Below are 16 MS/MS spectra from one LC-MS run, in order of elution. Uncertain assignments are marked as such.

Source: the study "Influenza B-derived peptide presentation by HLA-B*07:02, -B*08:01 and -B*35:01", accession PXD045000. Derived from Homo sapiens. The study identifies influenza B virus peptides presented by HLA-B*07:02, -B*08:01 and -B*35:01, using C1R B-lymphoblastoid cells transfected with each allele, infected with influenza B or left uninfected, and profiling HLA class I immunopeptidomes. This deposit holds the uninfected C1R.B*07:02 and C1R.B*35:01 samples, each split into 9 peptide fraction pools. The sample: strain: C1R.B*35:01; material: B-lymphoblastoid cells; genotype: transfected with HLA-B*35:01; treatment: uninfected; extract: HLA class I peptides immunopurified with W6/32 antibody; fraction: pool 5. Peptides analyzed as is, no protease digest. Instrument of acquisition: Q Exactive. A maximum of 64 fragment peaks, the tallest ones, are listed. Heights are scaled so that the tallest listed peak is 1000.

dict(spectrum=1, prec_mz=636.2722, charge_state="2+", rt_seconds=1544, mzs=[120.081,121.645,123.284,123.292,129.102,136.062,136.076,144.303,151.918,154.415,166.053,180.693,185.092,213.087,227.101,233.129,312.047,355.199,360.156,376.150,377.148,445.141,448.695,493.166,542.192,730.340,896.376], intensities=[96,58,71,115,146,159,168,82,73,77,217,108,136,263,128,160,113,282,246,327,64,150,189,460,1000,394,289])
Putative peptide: not identified
Observed mass: 1270.530 Da

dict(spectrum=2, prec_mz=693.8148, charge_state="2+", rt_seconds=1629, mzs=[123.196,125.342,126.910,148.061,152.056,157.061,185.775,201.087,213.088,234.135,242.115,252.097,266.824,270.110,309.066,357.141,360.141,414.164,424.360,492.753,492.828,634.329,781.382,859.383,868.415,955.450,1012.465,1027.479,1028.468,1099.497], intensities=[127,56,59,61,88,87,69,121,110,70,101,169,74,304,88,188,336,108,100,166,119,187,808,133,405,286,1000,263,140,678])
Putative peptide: unidentified
Observed mass: 1385.615 Da

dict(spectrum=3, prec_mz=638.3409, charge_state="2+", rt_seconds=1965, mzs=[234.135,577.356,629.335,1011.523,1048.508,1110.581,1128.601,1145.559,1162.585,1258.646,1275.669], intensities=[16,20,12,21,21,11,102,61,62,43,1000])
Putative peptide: IPTEEERRVF
Match confidence: highly likely
Calculated monoisotopic mass: 1274.6619 Da | Protein's organism: Homo sapiens | Observed mass: 1274.667 Da
Matched peaks:
| m/z | ion |
|---|---|
| 577.356 | y_4 |
| 1162.585 | y_9 |
| 1011.523 | b_8 |
| 1110.581 | b_9 |
| 1048.508 | y_8-NH3 |
| 1145.559 | y_9-NH3 |
| 629.335 | prec-H2O^2 |
| 1275.669 | prec |

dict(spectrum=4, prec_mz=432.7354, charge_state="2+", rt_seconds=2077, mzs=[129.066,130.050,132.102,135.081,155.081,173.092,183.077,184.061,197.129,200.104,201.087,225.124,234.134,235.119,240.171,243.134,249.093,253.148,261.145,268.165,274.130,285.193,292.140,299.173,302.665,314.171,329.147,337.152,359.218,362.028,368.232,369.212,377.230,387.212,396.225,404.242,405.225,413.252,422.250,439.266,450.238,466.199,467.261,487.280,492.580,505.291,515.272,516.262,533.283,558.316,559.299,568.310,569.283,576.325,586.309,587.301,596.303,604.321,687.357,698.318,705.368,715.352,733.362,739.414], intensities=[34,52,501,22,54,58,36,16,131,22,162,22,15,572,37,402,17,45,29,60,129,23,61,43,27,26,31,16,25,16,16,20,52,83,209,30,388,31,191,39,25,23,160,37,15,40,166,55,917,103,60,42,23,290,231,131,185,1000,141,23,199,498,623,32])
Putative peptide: HPGIQAEL
Match confidence: highly likely
Calculated monoisotopic mass: 863.4501 Da | Protein's organism: Homo sapiens | Observed mass: 863.456 Da
Matched peaks:
| m/z | ion |
|---|---|
| 132.102 | y_1 |
| 261.145 | y_2 |
| 235.119 | b_2 |
| 292.140 | b_3 |
| 405.225 | b_4 |
| 533.283 | b_5 |
| 604.321 | b_6 |
| 302.665 | b_6^2 |
| 733.362 | b_7 |
| 243.134 | y_2-H2O |
| 314.171 | y_3-H2O |
| 274.130 | b_3-H2O |
| 387.212 | b_4-H2O |
| 515.272 | b_5-H2O |
| 516.262 | b_5-NH3 |
| 586.309 | b_6-H2O |
| 715.352 | b_7-H2O |
| 377.230 | a_4 |
| 505.291 | a_5 |
| 576.325 | a_6 |
| 705.368 | a_7 |
| 155.081 | internal PG |
| 173.092 | internal AE-CO |
| 183.077 | internal AE-H2O |
| 200.104 | internal QA |
| 201.087 | internal AE |
| 268.165 | internal PGI |
| 299.173 | internal GIQ |
| 329.147 | internal QAE |
| 396.225 | internal PGIQ |
| 467.261 | internal PGIQA |
| 596.303 | internal PGIQAE |

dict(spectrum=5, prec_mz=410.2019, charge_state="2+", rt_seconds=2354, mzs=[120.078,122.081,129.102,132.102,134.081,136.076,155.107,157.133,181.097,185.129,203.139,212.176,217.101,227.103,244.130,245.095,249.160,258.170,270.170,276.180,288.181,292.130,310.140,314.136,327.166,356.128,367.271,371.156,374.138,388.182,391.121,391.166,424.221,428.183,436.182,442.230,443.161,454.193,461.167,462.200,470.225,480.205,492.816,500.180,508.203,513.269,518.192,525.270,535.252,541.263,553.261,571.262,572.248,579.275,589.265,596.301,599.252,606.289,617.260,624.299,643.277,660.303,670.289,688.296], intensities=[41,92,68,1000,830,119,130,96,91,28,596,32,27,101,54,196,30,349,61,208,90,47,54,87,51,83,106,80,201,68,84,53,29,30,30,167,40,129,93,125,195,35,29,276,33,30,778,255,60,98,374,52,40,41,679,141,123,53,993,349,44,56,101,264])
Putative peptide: M(ox)PESGVAL
Match confidence: highly likely
Calculated monoisotopic mass: 818.3844 Da | Protein's organism: Homo sapiens | Observed mass: 818.389 Da
Matched peaks:
| m/z | ion |
|---|---|
| 132.102 | y_1 |
| 203.139 | y_2 |
| 245.095 | b_2 |
| 374.138 | b_3 |
| 461.167 | b_4 |
| 518.192 | b_5 |
| 617.260 | b_6 |
| 688.296 | b_7 |
| 185.129 | y_2-H2O |
| 181.097 | b_2-CH4SO |
| 310.140 | b_3-CH4SO |
| 356.128 | b_3-H2O |
| 443.161 | b_4-H2O |
| 454.193 | b_5-CH4SO |
| 500.180 | b_5-H2O |
| 553.261 | b_6-CH4SO |
| 599.252 | b_6-H2O |
| 624.299 | b_7-CH4SO |
| 670.289 | b_7-H2O |
| 217.101 | a_2 |
| 589.265 | a_6 |
| 660.303 | a_7 |
| 227.103 | internal PE |
| 244.130 | internal SGV |
| 314.136 | internal PES |
| 371.156 | internal PESG |
| 470.225 | internal PESGV |
| 541.263 | internal PESGVA |

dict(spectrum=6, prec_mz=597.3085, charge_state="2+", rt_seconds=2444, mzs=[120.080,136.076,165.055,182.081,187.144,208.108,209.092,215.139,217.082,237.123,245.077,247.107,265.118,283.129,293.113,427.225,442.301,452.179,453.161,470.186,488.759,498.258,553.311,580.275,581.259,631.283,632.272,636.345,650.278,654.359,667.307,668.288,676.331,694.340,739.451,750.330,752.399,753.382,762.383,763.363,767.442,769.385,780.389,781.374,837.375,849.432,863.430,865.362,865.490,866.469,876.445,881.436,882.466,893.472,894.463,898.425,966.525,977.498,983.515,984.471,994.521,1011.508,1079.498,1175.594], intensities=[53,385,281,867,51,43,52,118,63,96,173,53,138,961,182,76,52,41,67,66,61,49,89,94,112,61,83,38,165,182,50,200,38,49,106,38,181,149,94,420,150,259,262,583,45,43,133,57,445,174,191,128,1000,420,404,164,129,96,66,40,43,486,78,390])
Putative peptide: QPDEKSIITY
Match confidence: highly likely
Calculated monoisotopic mass: 1192.5976 Da | Observed mass: 1192.602 Da
Matched peaks:
| m/z | ion |
|---|---|
| 182.081 | y_1 |
| 283.129 | y_2 |
| 470.186 | b_4 |
| 265.118 | y_2-H2O |
| 208.108 | b_2-H2O |
| 209.092 | b_2-NH3 |
| 452.179 | b_4-H2O |
| 453.161 | b_4-NH3 |
| 580.275 | b_5-H2O |
| 581.259 | b_5-NH3 |
| 667.307 | b_6-H2O |
| 668.288 | b_6-NH3 |
| 780.389 | b_7-H2O |
| 781.374 | b_7-NH3 |
| 893.472 | b_8-H2O |
| 894.463 | b_8-NH3 |
| 994.521 | b_9-H2O |
| 498.258 | b_9-NH3^2 |
| 187.144 | internal IT-CO |
| 215.139 | internal IT |
| 217.082 | internal DE-CO |
| 245.077 | internal DE |
| 442.301 | internal KSII |
| 136.076 | Imm-Y |
Another precursor seems to contribute: IPRADTLDEY, 2+, precursor 596.80. Ions: b_5 553.311, b_6 654.359, b_7 767.442, b_8 882.466, b_9 1011.508, y_9 1079.498

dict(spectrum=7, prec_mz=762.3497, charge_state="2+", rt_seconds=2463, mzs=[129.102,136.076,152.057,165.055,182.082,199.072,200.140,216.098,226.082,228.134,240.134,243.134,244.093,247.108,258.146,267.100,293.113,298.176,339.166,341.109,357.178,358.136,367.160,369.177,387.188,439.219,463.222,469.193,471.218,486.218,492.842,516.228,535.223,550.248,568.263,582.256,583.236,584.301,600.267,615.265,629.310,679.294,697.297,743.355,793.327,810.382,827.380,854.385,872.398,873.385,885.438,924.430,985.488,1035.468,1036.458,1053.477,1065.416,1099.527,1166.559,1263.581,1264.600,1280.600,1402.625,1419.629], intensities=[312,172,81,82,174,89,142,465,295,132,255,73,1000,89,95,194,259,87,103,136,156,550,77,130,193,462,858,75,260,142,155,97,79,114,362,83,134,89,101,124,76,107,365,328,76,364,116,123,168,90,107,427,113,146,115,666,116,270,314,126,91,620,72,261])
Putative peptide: NENLENLEEKEY
Match confidence: almost certain
Calculated monoisotopic mass: 1522.6787 Da | Protein's organism: Homo sapiens | Observed mass: 1522.685 Da
Matched peaks:
| m/z | ion |
|---|---|
| 182.082 | y_1 |
| 439.219 | y_3 |
| 568.263 | y_4 |
| 697.297 | y_5 |
| 810.382 | y_6 |
| 924.430 | y_7 |
| 1053.477 | y_8 |
| 1166.559 | y_9 |
| 1280.600 | y_10 |
| 244.093 | b_2 |
| 358.136 | b_3 |
| 471.218 | b_4 |
| 600.267 | b_5 |
| 827.380 | b_7 |
| 293.113 | y_2-H2O |
| 550.248 | y_4-H2O |
| 679.294 | y_5-H2O |
| 1035.468 | y_8-H2O |
| 1036.458 | y_8-NH3 |
| 1263.581 | y_10-NH3 |
| 226.082 | b_2-H2O |
| 341.109 | b_3-NH3 |
| 582.256 | b_5-H2O |
| 583.236 | b_5-NH3 |
| 216.098 | a_2 |
| 200.140 | internal NL-CO |
| 228.134 | internal NL |
| 240.134 | internal EK-H2O |
| 243.134 | internal LE |
| 258.146 | internal EK |
| 339.166 | internal ENL-H2O |
| 357.178 | internal ENL |
| 369.177 | internal EEK-H2O |
| 387.188 | internal EEK |
| 486.218 | internal ENLE |
| 516.228 | internal EEKE |
| 136.076 | Imm-Y |

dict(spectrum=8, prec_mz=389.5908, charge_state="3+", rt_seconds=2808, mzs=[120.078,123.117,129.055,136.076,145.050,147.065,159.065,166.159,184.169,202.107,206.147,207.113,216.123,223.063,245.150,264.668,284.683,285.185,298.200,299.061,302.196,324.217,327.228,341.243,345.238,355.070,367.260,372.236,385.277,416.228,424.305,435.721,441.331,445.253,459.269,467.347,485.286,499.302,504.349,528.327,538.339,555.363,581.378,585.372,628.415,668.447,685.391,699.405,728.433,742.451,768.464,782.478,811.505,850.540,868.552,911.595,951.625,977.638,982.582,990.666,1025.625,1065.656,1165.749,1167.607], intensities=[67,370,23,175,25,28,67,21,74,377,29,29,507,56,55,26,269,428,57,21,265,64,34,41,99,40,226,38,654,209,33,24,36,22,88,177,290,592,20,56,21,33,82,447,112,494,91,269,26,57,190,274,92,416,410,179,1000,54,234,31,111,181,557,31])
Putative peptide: unassigned
Observed mass: 1165.751 Da

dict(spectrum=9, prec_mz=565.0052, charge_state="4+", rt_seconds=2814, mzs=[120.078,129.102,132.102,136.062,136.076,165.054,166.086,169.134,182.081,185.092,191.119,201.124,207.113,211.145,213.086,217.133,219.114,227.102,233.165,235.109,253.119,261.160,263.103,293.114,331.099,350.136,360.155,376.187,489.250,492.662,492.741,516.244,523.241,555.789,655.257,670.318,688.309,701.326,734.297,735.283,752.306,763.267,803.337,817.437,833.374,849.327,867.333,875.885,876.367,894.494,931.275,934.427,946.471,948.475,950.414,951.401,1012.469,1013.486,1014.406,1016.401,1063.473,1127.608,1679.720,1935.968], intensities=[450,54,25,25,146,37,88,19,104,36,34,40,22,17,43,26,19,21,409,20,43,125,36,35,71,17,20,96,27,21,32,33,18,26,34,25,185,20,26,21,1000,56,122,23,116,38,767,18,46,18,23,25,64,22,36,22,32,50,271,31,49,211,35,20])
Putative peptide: not identified
Observed mass: 2255.992 Da

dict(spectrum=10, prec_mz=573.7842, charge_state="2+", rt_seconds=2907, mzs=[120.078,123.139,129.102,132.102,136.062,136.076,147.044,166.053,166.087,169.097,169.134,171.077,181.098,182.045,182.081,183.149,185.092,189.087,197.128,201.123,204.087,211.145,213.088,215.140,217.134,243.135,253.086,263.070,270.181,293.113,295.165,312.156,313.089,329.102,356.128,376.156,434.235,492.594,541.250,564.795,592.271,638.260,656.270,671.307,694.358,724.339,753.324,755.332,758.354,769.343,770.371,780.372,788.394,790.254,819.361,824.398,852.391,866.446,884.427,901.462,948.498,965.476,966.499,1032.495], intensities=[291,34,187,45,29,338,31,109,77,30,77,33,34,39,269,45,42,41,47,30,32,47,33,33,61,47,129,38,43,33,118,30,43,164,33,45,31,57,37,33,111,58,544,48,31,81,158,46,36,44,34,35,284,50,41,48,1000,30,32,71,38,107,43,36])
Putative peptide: (pyro)-QPM(ox)KGDPVIY
Match confidence: highly likely
Calculated monoisotopic mass: 1145.5427 Da | Protein's organism: Homo sapiens | Observed mass: 1145.554 Da
Matched peaks:
| m/z | ion |
|---|---|
| 182.081 | y_1 |
| 295.165 | y_2 |
| 356.128 | b_3 |
| 541.250 | b_5 |
| 656.270 | b_6 |
| 753.324 | b_7 |
| 852.391 | b_8 |
| 965.476 | b_9 |
| 592.271 | b_6-CH4SO |
| 638.260 | b_6-H2O |
| 788.394 | b_8-CH4SO |
| 181.098 | a_2 |
| 824.398 | a_8 |
| 169.134 | internal PV-CO |
| 185.092 | internal DP-CO |
| 197.128 | internal PV |
| 213.088 | internal DP |
| 312.156 | internal DPV |
| 136.076 | Imm-Y |

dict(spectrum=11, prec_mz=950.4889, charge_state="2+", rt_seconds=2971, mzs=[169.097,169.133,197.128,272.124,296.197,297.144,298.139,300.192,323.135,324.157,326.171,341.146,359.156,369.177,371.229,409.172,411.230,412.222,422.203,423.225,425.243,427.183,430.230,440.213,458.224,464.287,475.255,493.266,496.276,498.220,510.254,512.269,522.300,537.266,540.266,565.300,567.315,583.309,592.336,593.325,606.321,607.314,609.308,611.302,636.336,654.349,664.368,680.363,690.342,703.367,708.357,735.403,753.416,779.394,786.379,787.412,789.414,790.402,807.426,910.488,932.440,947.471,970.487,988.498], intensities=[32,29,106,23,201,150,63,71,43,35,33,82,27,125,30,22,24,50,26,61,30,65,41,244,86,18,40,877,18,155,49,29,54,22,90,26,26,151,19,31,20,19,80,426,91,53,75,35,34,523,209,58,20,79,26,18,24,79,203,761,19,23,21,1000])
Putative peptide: unidentified
Observed mass: 1898.963 Da

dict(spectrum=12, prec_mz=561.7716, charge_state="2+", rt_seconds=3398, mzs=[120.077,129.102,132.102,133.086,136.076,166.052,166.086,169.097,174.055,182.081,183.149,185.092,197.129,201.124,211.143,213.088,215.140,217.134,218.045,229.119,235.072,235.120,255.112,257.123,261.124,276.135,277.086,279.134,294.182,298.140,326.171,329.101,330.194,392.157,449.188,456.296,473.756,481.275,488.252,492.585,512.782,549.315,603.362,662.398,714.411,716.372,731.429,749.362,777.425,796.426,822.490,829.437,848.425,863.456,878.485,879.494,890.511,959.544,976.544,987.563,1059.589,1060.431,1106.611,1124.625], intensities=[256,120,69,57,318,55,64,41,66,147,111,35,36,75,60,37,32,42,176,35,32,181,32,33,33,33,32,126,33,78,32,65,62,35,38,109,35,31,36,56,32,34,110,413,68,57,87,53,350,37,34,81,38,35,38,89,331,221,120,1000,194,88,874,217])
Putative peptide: not identified
Observed mass: 1121.529 Da

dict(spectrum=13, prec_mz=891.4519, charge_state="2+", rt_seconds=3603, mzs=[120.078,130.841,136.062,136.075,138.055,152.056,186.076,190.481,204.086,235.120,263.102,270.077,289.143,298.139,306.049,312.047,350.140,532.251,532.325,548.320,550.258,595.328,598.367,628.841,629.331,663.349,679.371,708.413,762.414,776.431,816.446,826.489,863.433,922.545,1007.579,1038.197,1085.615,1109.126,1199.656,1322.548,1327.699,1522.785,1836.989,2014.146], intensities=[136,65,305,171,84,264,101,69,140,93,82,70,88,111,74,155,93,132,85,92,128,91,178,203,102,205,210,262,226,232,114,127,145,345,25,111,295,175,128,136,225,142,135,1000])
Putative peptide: HRSTIITLYNGAFDSS
Match confidence: highly likely
Calculated monoisotopic mass: 1780.8744 Da | Protein's organism: Homo sapiens | Observed mass: 1780.889 Da
Matched peaks:
| m/z | ion |
|---|---|
| 595.328 | b_5 |
| 708.413 | b_6 |
| 922.545 | b_8 |
| 1085.615 | b_9 |
| 1199.656 | b_10 |
| 628.841 | b_11^2 |
| 1327.699 | b_12 |
| 120.078 | Imm-F |
| 136.075 | Imm-Y |

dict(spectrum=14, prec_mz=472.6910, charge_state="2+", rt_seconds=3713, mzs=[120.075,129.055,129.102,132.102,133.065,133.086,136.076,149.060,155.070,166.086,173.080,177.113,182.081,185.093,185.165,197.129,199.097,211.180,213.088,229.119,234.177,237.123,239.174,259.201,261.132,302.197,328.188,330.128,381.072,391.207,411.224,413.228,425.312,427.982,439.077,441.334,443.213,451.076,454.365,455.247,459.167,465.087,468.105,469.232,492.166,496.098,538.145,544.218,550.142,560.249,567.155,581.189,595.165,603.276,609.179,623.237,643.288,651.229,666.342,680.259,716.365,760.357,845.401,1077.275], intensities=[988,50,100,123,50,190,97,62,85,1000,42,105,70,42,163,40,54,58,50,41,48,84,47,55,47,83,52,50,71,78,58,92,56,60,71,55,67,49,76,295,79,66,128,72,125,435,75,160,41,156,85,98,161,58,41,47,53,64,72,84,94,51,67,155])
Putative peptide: PDGDAGGGGGAGG
Match confidence: about even
Observed mass: 943.367 Da
Matched peaks:
| m/z | ion |
|---|---|
| 560.249 | y_9 |
| 213.088 | b_2 |
| 185.093 | a_2 |

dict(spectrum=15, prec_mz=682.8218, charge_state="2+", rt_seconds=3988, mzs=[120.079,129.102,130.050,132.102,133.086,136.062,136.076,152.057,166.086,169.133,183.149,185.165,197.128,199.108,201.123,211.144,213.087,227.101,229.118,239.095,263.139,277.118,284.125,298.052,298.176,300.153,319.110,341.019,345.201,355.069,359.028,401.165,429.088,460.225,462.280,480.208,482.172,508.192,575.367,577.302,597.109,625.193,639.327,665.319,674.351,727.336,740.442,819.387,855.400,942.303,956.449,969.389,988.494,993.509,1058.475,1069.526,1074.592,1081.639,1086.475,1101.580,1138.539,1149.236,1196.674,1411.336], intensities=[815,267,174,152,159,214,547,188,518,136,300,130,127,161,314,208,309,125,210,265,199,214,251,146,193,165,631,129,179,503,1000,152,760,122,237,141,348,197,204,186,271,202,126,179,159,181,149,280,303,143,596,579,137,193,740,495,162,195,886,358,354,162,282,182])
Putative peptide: no reliable match
Observed mass: 1363.629 Da

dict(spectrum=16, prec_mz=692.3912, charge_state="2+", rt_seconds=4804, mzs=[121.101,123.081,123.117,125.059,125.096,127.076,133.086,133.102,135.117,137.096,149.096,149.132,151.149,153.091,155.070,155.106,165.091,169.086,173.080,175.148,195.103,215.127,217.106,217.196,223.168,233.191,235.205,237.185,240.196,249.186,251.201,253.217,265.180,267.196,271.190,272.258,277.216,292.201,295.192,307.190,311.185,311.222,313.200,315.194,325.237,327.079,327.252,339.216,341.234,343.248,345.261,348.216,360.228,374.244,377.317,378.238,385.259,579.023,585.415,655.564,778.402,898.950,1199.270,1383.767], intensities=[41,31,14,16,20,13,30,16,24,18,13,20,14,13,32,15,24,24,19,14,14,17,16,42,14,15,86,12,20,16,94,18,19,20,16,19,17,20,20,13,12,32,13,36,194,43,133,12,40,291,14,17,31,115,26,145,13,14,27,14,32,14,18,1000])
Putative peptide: not identified
Observed mass: 1382.768 Da